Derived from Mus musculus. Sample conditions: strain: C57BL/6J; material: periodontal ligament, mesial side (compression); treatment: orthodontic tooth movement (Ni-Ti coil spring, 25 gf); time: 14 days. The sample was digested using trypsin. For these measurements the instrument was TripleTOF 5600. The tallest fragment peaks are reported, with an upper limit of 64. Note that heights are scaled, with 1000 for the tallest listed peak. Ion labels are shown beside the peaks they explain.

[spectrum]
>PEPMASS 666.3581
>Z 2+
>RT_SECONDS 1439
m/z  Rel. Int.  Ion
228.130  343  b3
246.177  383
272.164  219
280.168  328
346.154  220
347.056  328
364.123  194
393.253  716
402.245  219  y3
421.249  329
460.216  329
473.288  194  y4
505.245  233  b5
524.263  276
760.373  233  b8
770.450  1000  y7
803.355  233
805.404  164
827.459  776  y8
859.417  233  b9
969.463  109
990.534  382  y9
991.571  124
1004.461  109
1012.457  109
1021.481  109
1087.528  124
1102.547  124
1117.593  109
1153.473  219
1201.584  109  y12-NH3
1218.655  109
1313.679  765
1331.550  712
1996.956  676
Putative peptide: LGGNYGPTVAVQR, confident
Mods: none
Formula: C58H94N18O18
Precursor mass error: +1.7 ppm
Share of listed intensity explained: 34%
Cleavages seen: 7 of 12
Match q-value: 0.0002
Protein match: Branched-chain-amino-acid aminotransferase, mitochondrial (Bcat2, O35855)
Stretches of unproven order: L1-G3, P7-T8, V11-R13